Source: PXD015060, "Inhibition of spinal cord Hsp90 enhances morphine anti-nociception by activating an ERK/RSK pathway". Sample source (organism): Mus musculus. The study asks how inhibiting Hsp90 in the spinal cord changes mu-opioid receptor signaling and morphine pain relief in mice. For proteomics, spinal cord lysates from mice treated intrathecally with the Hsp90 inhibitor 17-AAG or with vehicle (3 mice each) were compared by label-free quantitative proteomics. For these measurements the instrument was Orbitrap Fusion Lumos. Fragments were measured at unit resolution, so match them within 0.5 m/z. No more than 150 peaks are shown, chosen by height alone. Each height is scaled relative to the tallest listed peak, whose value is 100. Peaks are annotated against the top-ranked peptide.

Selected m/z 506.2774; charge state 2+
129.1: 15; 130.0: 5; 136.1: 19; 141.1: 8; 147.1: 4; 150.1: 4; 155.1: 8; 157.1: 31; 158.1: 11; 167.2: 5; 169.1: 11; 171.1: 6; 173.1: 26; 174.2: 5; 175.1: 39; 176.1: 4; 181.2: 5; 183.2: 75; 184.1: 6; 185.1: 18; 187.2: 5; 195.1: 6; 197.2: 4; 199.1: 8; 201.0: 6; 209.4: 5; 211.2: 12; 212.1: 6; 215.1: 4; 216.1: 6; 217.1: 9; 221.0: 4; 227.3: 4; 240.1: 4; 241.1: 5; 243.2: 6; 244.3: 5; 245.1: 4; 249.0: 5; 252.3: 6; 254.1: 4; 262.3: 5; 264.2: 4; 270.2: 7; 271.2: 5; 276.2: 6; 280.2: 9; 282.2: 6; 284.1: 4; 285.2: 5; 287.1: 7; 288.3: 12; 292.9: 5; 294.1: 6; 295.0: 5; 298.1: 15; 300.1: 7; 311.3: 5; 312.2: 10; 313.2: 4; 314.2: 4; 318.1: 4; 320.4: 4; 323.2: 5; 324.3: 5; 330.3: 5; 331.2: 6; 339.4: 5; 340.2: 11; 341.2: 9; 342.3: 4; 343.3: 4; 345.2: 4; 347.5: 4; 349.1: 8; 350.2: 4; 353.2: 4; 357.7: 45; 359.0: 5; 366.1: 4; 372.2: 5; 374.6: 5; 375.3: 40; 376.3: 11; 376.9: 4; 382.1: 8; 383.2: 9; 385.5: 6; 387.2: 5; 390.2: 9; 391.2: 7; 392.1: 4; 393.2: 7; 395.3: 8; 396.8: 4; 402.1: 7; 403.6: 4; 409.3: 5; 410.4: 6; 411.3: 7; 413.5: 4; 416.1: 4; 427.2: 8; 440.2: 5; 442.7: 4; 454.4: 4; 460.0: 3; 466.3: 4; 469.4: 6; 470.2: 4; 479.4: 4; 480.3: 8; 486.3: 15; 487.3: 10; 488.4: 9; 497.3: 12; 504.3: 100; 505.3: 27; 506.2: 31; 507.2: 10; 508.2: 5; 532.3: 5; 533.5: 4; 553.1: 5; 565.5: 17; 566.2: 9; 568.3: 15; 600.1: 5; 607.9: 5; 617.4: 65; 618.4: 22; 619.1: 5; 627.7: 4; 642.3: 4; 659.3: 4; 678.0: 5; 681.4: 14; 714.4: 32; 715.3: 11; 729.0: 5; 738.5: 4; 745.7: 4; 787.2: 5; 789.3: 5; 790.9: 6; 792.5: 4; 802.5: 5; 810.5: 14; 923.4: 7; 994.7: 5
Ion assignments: y4 504.3 | a2 183.2 | y5 617.4 | y6^2+ 357.7 | y3 375.3 | y1 175.1 | y6 714.4 | y1-H2O 157.1 | y4 M+1 505.3 | y5 M+1 618.4 | b3 298.1 | y4-H2O 486.3 | precursor-H2O^2+ 497.3 | y2 288.3 | b2 211.2 | y3 M+1 376.3 | y6 M+1 715.3 | b3-H2O 280.2 | a5 480.3 | b4 395.3
Call: (-nh3)-QVSPIESLR (prob. 99%)
Mods: ammonia loss on the N-terminus
Calculated monoisotopic mass: 1010.5397 Da
Explained intensity: 41%
Backbone bonds with an ion: 7 of 8
Source protein: Vacuolar protein sorting-associated protein 33B (Vps33b, P59016)
Residues: 390-398
Order not fixed by the main ion series: Q1-V2